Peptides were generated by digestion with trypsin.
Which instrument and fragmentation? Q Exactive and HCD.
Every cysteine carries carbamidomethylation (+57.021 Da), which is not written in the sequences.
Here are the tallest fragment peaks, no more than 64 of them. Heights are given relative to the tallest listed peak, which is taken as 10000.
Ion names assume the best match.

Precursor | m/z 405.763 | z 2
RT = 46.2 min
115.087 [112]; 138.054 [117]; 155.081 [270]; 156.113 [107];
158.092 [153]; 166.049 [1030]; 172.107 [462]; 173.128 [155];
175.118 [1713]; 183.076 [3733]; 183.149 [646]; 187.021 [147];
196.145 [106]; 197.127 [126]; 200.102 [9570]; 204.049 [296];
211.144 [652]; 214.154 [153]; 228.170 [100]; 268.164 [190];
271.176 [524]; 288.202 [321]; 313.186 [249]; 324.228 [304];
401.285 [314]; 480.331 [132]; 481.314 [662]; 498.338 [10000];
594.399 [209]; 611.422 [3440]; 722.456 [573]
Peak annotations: y(4) at 498.338; b(2) at 200.102; b(2)-NH3 at 183.076; y(5) at 611.422; y(1) at 175.118; y(4)-NH3 at 481.314; internal-IP at 211.144; internal-IP-CO at 183.149; y(6)-NH3 at 722.456; y(2)-NH3 at 271.176; a(2) at 172.107; y(2) at 288.202; y(3) at 401.285; internal-IPI at 324.228; b(3) at 313.186; y(5)-NH3 at 594.399; y(1)-NH3 at 158.092; y(4)-H2O at 480.331
Suggested sequence: AQIPILR (prob. 85%)
Formula: C37H67N11O9 | Intensity explained: 92% | Residues whose order the peaks leave open: A1-Q2